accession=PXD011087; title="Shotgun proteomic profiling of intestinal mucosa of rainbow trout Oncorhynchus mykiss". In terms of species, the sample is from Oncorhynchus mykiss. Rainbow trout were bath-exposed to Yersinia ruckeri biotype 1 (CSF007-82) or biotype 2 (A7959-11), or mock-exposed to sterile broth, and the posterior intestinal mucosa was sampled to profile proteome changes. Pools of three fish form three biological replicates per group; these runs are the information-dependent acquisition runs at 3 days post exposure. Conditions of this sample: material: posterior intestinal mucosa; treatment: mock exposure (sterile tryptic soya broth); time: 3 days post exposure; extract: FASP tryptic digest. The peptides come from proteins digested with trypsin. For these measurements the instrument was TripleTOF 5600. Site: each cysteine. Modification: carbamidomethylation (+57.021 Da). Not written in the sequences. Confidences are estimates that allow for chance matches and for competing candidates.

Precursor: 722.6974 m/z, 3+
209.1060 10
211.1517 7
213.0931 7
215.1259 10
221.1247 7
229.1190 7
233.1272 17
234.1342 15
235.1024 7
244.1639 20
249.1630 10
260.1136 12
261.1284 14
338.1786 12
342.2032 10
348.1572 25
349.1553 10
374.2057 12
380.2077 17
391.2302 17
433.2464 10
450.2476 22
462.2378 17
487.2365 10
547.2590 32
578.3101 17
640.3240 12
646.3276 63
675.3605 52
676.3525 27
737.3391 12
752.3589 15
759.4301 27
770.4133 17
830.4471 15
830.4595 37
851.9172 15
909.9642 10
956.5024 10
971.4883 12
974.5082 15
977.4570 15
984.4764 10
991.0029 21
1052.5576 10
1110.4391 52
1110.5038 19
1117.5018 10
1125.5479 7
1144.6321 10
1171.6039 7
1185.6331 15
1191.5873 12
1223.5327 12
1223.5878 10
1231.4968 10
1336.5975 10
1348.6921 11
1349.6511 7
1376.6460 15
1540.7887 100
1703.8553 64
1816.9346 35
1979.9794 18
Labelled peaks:
y2 +PK: 244.1639
y3 +F: 391.2302
y5 +CW: 737.3391
y8 +DEE: 1110.4391
y9 +L: 1223.5327
b6: 547.2590
b7 +V: 646.3276
b8^2+ +L: 380.2077
b9 +A: 830.4471
y3-17: 374.2057
y12-17^2+: 752.3589
Ranked matches:
1. HASPPGVLALLDEECWFPK | confident
Modifications: only the fixed ones
Monoisotopic mass: 2165.0616 Da
Error: +4.1 ppm
Share of listed intensity explained: 23%
Precursor neutral mass: 2165.070 Da
Order not shown by the fragments: H1-G6, D12-E14, C15-W16, P18-K19